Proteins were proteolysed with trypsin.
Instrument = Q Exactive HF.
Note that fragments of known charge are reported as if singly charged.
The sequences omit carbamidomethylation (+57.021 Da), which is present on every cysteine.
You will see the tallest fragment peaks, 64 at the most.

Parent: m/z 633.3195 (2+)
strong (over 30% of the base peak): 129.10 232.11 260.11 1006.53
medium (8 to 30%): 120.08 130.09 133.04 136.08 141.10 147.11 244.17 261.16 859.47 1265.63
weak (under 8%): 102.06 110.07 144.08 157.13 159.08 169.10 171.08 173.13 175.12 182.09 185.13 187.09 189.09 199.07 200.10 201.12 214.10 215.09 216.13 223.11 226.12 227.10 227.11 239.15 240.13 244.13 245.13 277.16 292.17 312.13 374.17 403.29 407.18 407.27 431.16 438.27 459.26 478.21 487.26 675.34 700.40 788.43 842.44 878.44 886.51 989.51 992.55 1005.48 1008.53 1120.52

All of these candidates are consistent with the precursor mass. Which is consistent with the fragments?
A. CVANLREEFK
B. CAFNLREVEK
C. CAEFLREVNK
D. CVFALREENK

Choose D, CVFALREENK.

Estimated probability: 99%
Fragment ions: immonium E at 102.06; immonium F at 120.08; y1-18 at 129.10; y1-17 at 130.09; a1 at 133.04; y1 at 147.11; int. AL-28 at 157.13; int. AL at 185.13; a2 at 232.11; y2-17 at 244.13; b2 at 260.11; y2 at 261.16; b3 at 407.18; b4 at 478.21; y5 at 675.34; y6 at 788.43; y7-17 at 842.44; y7 at 859.47; y8-17 at 989.51; b8 at 1005.48; y8 at 1006.53; p at 1265.63